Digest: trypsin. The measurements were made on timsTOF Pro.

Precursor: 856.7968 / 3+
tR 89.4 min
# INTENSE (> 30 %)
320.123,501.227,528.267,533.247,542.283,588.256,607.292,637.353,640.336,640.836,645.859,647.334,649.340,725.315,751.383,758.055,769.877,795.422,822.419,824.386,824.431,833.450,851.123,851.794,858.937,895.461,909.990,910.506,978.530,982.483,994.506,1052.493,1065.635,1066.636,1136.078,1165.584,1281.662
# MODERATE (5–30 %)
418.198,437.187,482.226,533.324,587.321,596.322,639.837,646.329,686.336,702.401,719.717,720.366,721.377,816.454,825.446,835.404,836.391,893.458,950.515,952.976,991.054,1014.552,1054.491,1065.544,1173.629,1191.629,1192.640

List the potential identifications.
ALIDEAHGLGLTVLLDLVHSHGC[Carbamidomethyl]K
Assignment confidence: 0.99
Alternatives: none

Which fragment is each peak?
y4 at 501.227 | b5 at 542.283 | b12-H2O²⁺ at 587.321 | y5 at 588.256 | b12²⁺ at 596.322 | y11²⁺ at 639.837 | y11²⁺ isotope at 640.336 | b13²⁺ at 645.859 | b14²⁺ at 702.401 | y6 at 725.315 | y22³⁺ at 795.422 | b16²⁺ at 816.454 | y7 at 824.386 | precursor-NH3³⁺ at 851.123 | y17²⁺ at 909.990 | y18²⁺ at 978.530 | b19²⁺ at 991.054 | y9 at 1052.493 | y21²⁺ at 1136.078 | y10 at 1165.584 | b12-H2O at 1173.629 | b12 at 1191.629 | y22²⁺ at 1192.640
Likely also present: LC[Carbamidomethyl]YVALDFEQEMATAASTSSLEK/3 at m/z 855.40, with b3 at 437.187 | b5 at 607.292 | y7 at 751.383 | y8 at 822.419 | b7 at 835.404 | y9 at 893.458 | y10 at 994.506 | y11 at 1065.544